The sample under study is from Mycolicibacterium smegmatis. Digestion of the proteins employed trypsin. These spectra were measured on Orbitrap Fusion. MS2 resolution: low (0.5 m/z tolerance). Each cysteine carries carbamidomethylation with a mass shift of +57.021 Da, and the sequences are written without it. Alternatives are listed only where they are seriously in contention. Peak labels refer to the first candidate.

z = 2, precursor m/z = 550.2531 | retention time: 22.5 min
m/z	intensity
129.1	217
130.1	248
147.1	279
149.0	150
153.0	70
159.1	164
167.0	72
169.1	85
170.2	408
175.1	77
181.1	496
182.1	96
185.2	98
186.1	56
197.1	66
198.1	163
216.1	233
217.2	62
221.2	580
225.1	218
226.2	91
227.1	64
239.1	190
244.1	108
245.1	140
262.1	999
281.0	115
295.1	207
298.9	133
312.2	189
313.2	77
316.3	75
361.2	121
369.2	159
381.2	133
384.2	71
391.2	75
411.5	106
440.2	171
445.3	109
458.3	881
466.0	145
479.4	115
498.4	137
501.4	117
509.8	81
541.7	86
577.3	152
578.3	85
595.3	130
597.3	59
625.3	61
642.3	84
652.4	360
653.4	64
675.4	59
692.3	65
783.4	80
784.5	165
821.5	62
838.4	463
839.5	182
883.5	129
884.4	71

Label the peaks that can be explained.
y1-H2O (129.1), y1-NH3 (130.1), y1 (147.1), imm W (159.1), b2-H2O or y2-H2O (244.1), b2-NH3 or y2-NH3 (245.1), b2 or y2 (262.1), y3 (361.2), y4 (458.3), y5-H2O (577.3), y5 (595.3), b5-NH3 (625.3), b5 (642.3), y6 (652.4), y6 M+1 (653.4), y7 (838.4), y7 M+1 (839.5)

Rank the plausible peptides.
NM[Oxidation]WGHPVDK
Confidence: 0.99
Also possible: n/a

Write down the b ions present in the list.
b5.